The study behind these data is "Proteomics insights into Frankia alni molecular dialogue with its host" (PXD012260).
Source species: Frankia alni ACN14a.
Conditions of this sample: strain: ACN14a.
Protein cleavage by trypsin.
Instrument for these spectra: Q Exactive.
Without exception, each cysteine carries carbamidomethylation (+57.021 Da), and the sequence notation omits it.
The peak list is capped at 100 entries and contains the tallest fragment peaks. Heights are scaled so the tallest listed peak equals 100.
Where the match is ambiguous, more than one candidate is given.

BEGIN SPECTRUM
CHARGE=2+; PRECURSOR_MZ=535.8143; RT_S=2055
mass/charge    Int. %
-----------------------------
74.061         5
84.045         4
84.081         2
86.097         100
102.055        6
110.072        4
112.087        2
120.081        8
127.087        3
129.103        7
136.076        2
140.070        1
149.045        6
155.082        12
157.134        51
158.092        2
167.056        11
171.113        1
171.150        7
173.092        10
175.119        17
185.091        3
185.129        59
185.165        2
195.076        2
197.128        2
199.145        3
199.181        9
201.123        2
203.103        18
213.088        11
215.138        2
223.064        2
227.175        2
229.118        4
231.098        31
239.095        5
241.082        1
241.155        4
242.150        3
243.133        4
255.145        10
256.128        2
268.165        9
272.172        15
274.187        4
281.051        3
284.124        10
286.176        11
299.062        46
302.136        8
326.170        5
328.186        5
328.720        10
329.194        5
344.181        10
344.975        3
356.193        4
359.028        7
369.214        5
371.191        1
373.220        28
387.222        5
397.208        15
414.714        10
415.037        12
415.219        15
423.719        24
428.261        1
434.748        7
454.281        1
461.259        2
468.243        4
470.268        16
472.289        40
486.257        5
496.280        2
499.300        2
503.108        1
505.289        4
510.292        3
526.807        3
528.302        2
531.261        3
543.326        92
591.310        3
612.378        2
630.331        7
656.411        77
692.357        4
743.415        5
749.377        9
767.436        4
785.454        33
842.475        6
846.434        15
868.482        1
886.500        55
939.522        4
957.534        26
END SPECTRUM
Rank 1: IATELAVTPR (99%)
Elemental formula: C47H83N13O15 | Monoisotopic mass: 1069.6132 Da | Precursor error: +0.8 ppm | Matched intensity: 74% | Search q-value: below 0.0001 | Source protein: Enolase-phosphatase E1 (mtnC, Q0RQV6) | Position in protein: 175-184 | Protein's organism: Frankia alni | Residues whose order the peaks leave open: none
Peak assignments: 74.06 = immonium T; 84.05 = immonium E-H2O; 86.10 = immonium L/I; 102.06 = immonium E; 112.09 = immonium R-NH3; 155.08 = int. AT-H2O; 157.13 = a2; 158.09 = y1-NH3; 171.11 = int. AV; 173.09 = int. AT; 175.12 = y1; 185.13 = b2; 201.12 = int. VT; 203.10 = int. TE-CO; 213.09 = int. TE-H2O; 215.14 = int. EL-CO; 231.10 = int. TE; 243.13 = int. EL; 255.15 = y2-NH3; 268.17 = b3-H2O; 272.17 = y2; 284.12 = int. ATE-H2O; 286.18 = b3; 302.14 = int. ATE; 326.17 = int. TEL-H2O; 344.18 = int. TEL; 356.19 = y3-NH3; 369.21 = int. AVTP; 373.22 = y3; 387.22 = a4; 397.21 = b4-H2O; 415.22 = b4; 434.75 = y8-H2O^2+; 454.28 = y4-H2O; 470.27 = y9-H2O^2+; 472.29 = y4; 510.29 = b5-H2O; 526.81 = p-H2O^2+; 528.30 = b5; 543.33 = y5; 656.41 = y6; 767.44 = y7-H2O; 785.45 = y7; 868.48 = y8-H2O; 886.50 = y8; 939.52 = y9-H2O; 957.53 = y9
Likely interfering peptide: IDVLVNNAGR (2+, m/z 535.80): 229.12 = b2; 328.19 = b3; 531.26 = y5; 630.33 = y6; 743.42 = y7